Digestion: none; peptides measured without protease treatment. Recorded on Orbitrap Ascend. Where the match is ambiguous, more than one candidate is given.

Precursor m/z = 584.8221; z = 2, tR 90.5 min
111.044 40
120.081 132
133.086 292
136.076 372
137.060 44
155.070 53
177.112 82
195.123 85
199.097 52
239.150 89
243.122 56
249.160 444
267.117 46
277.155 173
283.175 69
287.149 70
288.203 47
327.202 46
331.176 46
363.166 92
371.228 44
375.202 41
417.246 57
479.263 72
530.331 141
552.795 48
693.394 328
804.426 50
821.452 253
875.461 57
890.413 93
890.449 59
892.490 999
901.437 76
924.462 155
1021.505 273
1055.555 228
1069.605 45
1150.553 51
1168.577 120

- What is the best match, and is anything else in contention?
  1. LYAQYLERL | secure, 99%

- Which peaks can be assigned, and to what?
  892.490: y7; 249.160: a2; 136.076: Imm-Y; 693.394: y5; 821.452: y6; 1055.555: y8; 277.155: b2; 530.331: y4; 363.166: internal-YAQ; 417.246: y3; 875.461: y7-NH3; 804.426: y6-NH3; 288.203: y2

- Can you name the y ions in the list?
  y2, y3, y4, y5, y6, y7 and y8.

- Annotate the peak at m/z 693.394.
  Identity of m/z 693.394: y5 - the last 5 residues (YLERL), charge 1+.

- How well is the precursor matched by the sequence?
  The m/z calculates to 584.8217, so the error is +0.7 ppm.